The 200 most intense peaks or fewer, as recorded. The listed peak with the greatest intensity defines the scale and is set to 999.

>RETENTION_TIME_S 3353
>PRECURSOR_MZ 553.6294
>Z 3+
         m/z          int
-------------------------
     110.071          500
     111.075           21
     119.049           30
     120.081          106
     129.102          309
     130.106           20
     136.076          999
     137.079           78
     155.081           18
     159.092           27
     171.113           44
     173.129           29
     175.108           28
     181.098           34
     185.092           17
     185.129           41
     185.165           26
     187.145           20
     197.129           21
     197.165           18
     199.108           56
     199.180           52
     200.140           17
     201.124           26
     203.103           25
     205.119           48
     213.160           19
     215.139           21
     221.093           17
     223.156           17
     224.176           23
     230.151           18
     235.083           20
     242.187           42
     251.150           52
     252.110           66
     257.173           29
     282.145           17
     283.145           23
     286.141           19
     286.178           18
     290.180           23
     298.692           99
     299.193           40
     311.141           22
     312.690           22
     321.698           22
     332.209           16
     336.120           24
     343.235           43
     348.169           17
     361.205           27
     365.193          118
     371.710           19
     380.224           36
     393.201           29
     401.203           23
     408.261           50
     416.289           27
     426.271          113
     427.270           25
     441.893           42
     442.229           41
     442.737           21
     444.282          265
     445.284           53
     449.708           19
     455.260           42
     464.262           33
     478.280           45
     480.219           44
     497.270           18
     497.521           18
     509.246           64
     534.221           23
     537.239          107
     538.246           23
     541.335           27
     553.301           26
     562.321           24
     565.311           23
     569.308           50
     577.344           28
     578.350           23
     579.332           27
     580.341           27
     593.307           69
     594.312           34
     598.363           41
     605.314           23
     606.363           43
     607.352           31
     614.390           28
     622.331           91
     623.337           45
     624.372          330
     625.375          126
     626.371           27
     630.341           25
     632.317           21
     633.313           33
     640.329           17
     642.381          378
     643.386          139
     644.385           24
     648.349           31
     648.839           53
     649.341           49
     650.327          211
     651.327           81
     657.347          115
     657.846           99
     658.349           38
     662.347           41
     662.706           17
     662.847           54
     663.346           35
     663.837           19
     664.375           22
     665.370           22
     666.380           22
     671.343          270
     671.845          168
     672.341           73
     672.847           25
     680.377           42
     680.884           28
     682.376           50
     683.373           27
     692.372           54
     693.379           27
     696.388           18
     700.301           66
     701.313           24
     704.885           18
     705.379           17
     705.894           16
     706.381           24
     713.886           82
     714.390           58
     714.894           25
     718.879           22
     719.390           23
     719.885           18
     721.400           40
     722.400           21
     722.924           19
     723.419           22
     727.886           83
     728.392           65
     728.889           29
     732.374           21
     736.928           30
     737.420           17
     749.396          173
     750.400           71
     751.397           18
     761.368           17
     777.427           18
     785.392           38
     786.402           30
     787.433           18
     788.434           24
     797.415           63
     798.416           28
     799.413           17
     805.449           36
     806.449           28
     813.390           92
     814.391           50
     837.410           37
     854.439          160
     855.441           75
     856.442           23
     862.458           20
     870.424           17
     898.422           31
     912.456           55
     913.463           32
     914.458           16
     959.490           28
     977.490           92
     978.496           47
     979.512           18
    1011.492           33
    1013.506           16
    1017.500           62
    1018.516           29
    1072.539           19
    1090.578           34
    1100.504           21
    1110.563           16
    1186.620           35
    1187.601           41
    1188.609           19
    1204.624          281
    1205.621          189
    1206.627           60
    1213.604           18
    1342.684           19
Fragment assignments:
| m/z | ion |
|---|---|
| 205.119 | y2 +VS |
| 455.260 | y4 +HL |
| 569.308 | y5 +N |
| 797.415 | y7 +DL |
| 854.439 | y8 +G |
| 1017.500 | y9 +Y |
| 242.187 | b2 +KL |
| 343.235 | b3 +T |
| 444.282 | b4 +T |
| 541.335 | b5 +P |
| 642.381 | b6 +T |
| 321.698 | b6^2 |
| 805.449 | b7 +Y |
| 862.458 | b8 +G |
| 977.490 | b9 +D |
| 1090.578 | b10 +L |
| 1204.624 | b11 +N |
| 671.343 | b12^2 +H |
| 727.886 | b13^2 +L |
| 777.427 | b14^2 +V |
| 664.375 | y6-H2O |
| 665.370 | y6-NH3 |
| 837.410 | y8-NH3 |
| 224.176 | b2-H2O |
| 426.271 | b4-H2O |
| 624.372 | b6-H2O |
| 312.690 | b6-H2O^2 |
| 787.433 | b7-H2O |
| 959.490 | b9-H2O |
| 1186.620 | b11-H2O |
| 1187.601 | b11-NH3 |
| 662.347 | b12-H2O^2 |
| 718.879 | b13-H2O^2 |
| 416.289 | a4 |
| 614.390 | a6 |
| 171.113 | internal TP-CO |
| 175.108 | internal TT-CO |
| 181.098 | internal TP-H2O |
| 185.092 | internal TT-H2O |
| 185.165 | internal LV-CO |
| 187.145 | internal LT-CO |
| 197.129 | internal LT-H2O |
| 199.108 | internal TP |
| 203.103 | internal TT |
| 213.160 | internal LV |
| 215.139 | internal LT |
| 221.093 | internal YG |
| 223.156 | internal HL-CO |
| 251.150 | internal HL |
| 252.110 | internal NH |
| 286.141 | internal GDL |
| 336.120 | internal YGD |
| 365.193 | internal LNH |
| 401.203 | internal TTPT |
| 464.262 | internal NHLV |
| 478.280 | internal LNHL |
| 480.219 | internal DLNH |
| 534.221 | internal PTYGD |
| 110.071 | imm(H) |
| 136.076 | imm(Y) |
| 111.075 | imm(H) isotope |
| 137.079 | imm(Y) isotope |
| 427.270 | b4-H2O isotope |
| 445.284 | b4 isotope |
| 625.375 | b6-H2O isotope |
| 643.386 | b6 isotope |
| 644.385 | b6 2nd isotope |
| 662.847 | b12-H2O^2 isotope |
| 663.346 | b12-H2O^2 2nd isotope |
| 671.845 | b12^2 isotope |
| 672.341 | b12^2 2nd isotope |
| 672.847 | b12^2 3rd isotope |
| 728.392 | b13^2 isotope |
| 728.889 | b13^2 2nd isotope |
| 798.416 | y7 isotope |
| 799.413 | y7 2nd isotope |
| 806.449 | b7 isotope |
| 855.441 | y8 isotope |
| 856.442 | y8 2nd isotope |
| 978.496 | b9 isotope |
| 1188.609 | b11-NH3 isotope |
| 1205.621 | b11 isotope |
| 1206.627 | b11 2nd isotope |
Sequences that fit:
1) KLTTPTYGDLNHLVS	99%
Modifications: none; Formula: C74H119N19O24; Intensity explained: 59%; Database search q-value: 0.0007; Observed mass: 1657.866 Da

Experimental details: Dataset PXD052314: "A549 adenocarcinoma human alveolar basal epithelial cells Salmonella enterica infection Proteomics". The study's record names Escherichia coli and Homo sapiens. Sample conditions: strain: A549; material: cells. A protease was not used on the sample before the peptides were measured. Spectra from Orbitrap Exploris 480, fragmentation method HCD.